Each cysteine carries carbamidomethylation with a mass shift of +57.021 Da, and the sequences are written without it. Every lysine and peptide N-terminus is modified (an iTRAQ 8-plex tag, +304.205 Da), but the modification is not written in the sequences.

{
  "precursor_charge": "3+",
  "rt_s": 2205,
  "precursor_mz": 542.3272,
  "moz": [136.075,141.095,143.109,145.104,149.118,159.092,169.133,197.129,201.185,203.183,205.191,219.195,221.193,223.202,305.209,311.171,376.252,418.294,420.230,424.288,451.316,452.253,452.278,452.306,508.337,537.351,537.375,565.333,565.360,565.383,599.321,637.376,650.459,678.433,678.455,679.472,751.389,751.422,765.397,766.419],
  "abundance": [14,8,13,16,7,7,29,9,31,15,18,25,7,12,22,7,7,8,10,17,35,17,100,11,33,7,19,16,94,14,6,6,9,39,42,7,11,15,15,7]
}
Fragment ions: int(PV-CO) = 169.133, int(PV) = 197.129, whole tag = 305.209, int(PVN) = 311.171, a1 = 424.288, y1 = 451.316, b1 = 452.278, y2 = 508.337, a2 = 537.375, b2 = 565.360, y3 = 637.376, a3 = 650.459, b3 = 678.455, y4 = 751.422
ID: FLLPVNEGK
Confidence: 99%
Mods: only the fixed ones | Chemical formula: C62[13C]14H125N17[15N]2O19 | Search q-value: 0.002 | Precursor neutral mass: 1623.960 Da | Residues the ladder does not order: P4-V5

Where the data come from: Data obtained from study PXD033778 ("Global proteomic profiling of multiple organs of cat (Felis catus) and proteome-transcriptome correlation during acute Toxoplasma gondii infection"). Taxon: Felis catus. Experimental condition: time: 7 days post-infection. For digestion, trypsin was used. Mass spectrometer: TripleTOF 5600.